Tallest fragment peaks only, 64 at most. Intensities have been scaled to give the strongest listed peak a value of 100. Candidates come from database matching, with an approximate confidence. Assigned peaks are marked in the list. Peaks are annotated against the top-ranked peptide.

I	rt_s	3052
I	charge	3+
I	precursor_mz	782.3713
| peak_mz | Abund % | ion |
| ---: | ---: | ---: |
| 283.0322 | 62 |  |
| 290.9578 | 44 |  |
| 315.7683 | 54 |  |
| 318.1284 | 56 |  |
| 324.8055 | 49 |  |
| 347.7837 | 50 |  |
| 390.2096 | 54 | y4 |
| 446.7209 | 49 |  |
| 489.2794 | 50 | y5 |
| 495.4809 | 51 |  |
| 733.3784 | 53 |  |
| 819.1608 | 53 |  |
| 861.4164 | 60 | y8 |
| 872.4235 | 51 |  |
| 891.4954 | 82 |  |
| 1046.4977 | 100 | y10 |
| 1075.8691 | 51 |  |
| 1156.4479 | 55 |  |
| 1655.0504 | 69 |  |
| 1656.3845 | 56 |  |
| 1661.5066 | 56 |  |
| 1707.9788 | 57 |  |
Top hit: QQHYQQQGSTLGQEGWVGTGR
Match confidence: low, 60%
Observed mass: 2344.092 Da

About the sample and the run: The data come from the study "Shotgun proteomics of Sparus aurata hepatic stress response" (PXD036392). The sample originates from Sparus aurata. Digestion: trypsin. Measurements were performed with Q Exactive as the instrument.